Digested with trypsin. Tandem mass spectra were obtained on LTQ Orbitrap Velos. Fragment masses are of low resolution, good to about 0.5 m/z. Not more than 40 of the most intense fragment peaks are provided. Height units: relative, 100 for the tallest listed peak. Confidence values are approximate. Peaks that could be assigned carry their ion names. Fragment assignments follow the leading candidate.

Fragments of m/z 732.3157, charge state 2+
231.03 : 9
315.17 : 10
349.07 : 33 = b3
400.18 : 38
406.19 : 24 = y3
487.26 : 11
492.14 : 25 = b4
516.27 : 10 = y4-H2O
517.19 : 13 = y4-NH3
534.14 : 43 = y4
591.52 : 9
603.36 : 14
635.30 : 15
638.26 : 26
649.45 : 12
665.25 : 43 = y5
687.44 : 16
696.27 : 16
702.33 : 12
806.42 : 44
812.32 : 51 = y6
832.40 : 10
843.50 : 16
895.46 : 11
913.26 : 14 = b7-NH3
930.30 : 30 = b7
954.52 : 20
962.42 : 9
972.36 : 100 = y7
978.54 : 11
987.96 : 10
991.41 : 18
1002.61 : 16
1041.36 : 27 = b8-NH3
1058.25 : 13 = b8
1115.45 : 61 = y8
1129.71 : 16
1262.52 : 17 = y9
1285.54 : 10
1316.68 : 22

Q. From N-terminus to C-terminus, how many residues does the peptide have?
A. The peptide has 11 residues.

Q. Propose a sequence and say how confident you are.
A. NSFE(me)C(cam)FMQC(cam)VK - good

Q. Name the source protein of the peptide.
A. ADP/ATP translocase (ANT, A7LBL5), residues 264 to 274 (not unique: other genes encoding it, 2).